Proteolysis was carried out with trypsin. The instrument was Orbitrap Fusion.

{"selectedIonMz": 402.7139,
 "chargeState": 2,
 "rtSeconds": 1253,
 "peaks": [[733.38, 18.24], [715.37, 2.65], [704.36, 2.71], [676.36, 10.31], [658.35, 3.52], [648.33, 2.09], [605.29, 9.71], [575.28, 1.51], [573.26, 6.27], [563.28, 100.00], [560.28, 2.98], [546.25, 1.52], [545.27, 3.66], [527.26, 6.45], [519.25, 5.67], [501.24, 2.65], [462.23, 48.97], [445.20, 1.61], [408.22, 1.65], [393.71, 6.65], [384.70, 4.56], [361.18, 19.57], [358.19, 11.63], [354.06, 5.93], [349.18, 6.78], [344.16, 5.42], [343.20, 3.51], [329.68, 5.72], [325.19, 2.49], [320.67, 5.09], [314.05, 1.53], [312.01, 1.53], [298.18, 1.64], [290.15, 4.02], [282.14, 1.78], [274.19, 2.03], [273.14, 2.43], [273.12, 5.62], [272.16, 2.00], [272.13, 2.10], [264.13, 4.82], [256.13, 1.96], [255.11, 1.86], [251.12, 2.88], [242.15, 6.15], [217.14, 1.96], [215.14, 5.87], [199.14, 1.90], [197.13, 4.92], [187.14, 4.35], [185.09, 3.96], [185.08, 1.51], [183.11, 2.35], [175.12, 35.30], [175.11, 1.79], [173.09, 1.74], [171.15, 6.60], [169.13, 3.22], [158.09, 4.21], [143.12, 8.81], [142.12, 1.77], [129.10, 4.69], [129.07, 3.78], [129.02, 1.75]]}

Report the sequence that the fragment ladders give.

The precursor ion at m/z 402.7139 carries charge 2+, so its neutral mass is 803.413 Da.

Starting from water plus a proton (19.018), the y series reads from the C-terminus:
y1 175.12: +156.10 = R
y2 290.15: +115.03 = D
y3 361.18: +71.03 = A
y4 462.23: +101.05 = T
y5 563.28: +101.05 = T
y6 676.36: +113.08 = L/I
y7 733.38: +57.02 = G
Gap between the last y ion and the whole peptide (MH+): 71.04 = A

b ions in order from the N-terminus, measured from a proton (1.007):
b(n) 129.07: +128.06 = possibly Q, or A + G (order not shown)
b(n) 242.15: +113.08 = L/I
b(n) 343.20: +101.05 = T

The matched peptide is AGLTTADR, calculated mass 803.414 Da. The steps do not tell L from I, so the letters chosen there are not shown by the ladders.

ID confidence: high
Peak annotations:
* 129.07 = b2
* 158.09 = y1-NH3
* 173.09 = internal-TA
* 175.12 = y1
* 187.14 = internal-LT-CO
* 197.13 = internal-LT-H2O
* 215.14 = internal-LT
* 242.15 = b3
* 272.13 = y2-H2O
* 272.16 = internal-GLT
* 273.12 = y2-NH3
* 273.14 = y5-H2O(2+)
* 282.14 = y5(2+)
* 290.15 = y2
* 325.19 = b4-H2O
* 329.68 = y6-H2O(2+)
* 343.20 = b4
* 344.16 = y3-NH3
* 358.19 = y7-H2O(2+)
* 361.18 = y3
* 393.71 = precursor-H2O(2+)
* 445.20 = y4-NH3
* 462.23 = y4
* 545.27 = y5-H2O
* 546.25 = y5-NH3
* 563.28 = y5
* 658.35 = y6-H2O
* 676.36 = y6
* 715.37 = y7-H2O
* 733.38 = y7